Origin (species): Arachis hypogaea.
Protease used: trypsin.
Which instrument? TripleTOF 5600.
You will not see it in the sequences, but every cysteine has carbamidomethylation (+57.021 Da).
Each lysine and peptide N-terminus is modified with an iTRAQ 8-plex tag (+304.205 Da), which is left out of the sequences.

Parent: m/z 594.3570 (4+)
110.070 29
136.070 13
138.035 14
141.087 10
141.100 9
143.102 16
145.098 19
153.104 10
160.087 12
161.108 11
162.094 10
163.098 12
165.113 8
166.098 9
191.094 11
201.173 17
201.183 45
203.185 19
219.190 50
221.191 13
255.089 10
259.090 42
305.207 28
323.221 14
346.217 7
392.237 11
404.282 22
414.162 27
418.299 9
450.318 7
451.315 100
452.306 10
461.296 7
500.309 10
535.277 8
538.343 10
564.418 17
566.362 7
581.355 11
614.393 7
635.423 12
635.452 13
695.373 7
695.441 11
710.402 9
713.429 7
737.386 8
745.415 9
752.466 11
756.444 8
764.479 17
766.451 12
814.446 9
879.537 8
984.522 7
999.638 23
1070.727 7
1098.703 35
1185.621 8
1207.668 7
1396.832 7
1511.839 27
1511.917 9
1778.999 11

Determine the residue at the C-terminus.
Residue: lysine (K).

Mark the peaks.
mz,ion
451.315,y1
1098.703,b4
414.162,int PSND
1511.839,b8
999.638,b3
404.282,b1
764.479,y4
635.423,y3
756.444,b8^2
1396.832,b7

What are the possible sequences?
VYKVPSNDVEALK
Posterior probability: 99%
Lower-ranked matches: none

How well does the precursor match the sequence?
The theoretical m/z is 594.3582, which gives an error of -2.0 ppm.